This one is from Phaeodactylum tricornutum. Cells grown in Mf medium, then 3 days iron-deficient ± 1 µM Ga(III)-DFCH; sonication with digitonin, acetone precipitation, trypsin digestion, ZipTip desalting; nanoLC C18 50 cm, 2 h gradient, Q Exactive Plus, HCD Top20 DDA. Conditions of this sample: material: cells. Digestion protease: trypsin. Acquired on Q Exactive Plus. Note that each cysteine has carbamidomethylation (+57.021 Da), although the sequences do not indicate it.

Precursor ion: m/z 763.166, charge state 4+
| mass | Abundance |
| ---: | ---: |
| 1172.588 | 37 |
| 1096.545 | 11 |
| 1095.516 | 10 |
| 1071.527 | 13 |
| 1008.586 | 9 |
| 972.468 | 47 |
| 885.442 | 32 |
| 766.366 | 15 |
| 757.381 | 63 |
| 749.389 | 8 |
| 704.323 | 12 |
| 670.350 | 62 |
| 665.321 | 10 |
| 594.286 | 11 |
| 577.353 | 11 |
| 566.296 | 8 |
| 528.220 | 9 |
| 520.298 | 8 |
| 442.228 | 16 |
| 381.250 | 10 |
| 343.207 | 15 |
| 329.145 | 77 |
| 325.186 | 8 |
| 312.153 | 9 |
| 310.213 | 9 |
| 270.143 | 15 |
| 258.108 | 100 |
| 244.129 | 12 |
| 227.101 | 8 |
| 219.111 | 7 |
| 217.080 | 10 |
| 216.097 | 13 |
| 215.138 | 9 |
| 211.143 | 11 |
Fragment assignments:
| m/z | ion |
|---|---|
| 343.207 | y3 |
| 670.350 | y6 |
| 757.381 | y7 |
| 885.442 | y8 |
| 972.468 | y9 |
| 1071.527 | y10 |
| 1172.588 | y11 |
| 258.108 | b3 |
| 329.145 | b4 |
| 442.228 | b5 |
| 211.143 | LP internal |
| 215.138 | LT internal |
| 216.097 | SQ internal |
| 217.080 | ES internal |
| 310.213 | PLV internal |
| 381.250 | PLVA internal |
Peptide call: DAAALPLVALTTLQALESVTVSQSPTEAPR
Reliability: 90%
Calculated monoisotopic mass: 3048.6343 Da
Explained intensity: 74%
Backbone bonds with an ion: 10 of 29
Order not fixed by the main ion series: D1-A3, P6-V19, P25-E27, A28-R30